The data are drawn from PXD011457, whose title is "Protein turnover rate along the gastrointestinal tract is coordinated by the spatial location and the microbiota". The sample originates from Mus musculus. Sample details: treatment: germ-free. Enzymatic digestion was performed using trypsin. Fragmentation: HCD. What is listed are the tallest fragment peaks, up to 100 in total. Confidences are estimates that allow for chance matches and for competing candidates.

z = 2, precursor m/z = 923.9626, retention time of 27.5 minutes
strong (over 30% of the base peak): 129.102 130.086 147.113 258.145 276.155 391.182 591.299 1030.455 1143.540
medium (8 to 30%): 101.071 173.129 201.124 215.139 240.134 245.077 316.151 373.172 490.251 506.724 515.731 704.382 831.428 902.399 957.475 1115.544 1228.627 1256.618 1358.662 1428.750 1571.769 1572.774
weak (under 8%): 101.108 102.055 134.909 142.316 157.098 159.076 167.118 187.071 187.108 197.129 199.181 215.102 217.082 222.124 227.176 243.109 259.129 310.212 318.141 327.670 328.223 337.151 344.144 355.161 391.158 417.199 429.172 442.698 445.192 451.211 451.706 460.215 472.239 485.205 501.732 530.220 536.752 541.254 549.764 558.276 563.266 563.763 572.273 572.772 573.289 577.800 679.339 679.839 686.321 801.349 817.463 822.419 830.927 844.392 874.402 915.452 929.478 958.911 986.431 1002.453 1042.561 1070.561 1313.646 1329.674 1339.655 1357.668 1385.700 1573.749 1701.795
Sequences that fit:
- ADNQTRDTQLITVDEK	secure, 99%
Calculated mass: 1845.9068 Da
Precursor mass error: +2.1 ppm
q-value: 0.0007
Neutral mass: 1845.911 Da
Annotated peaks:
258.145  y2-H2O
147.113  y1
276.155  y2
129.102  y1-H2O
391.182  y3
591.299  y5
130.086  y1-NH3
1030.455  b9
1143.540  b10
1572.774  b14 iso1
173.129  int. TV-CO
490.251  y4
1228.627  a11
316.151  int. TVD
1115.544  a10
1571.769  b14
1256.618  b11
506.724  b9-H2O 2+
201.124  int. TV
515.731  b9 2+
215.139  int. IT
245.077  int. DE
373.172  y3-H2O
902.399  b8
704.382  y6
1358.662  b12 iso1
101.071  Q immonium
801.349  b7
328.223  int. LIT
1339.655  b12-H2O
572.772  b10 2+ iso1
215.102  int. VD
572.273  b10 2+
197.129  int. IT-H2O
217.082  int. DT
1357.668  b12
817.463  y7
563.763  b10-NH3 2+
445.192  int. TVDE
243.109  int. NQ
1329.674  a12
187.071  b2
1002.453  a9
686.321  b6
199.181  int. LI-CO
310.212  int. LIT-H2O
573.289  y5-H2O
679.839  b12 2+ iso1
679.339  b12 2+
101.108  K immonium
472.239  y4-H2O
344.144  int. VDE
102.055  E immonium
451.706  b8 2+
874.402  a8
563.266  b10-H2O 2+
259.129  y2-NH3
159.076  a2
530.220  b5
822.419  y14-NH3 2+
915.452  p-NH3 2+
429.172  b4
830.927  y14 2+
187.108  int. VD-CO
442.698  b8-H2O 2+
227.176  int. LI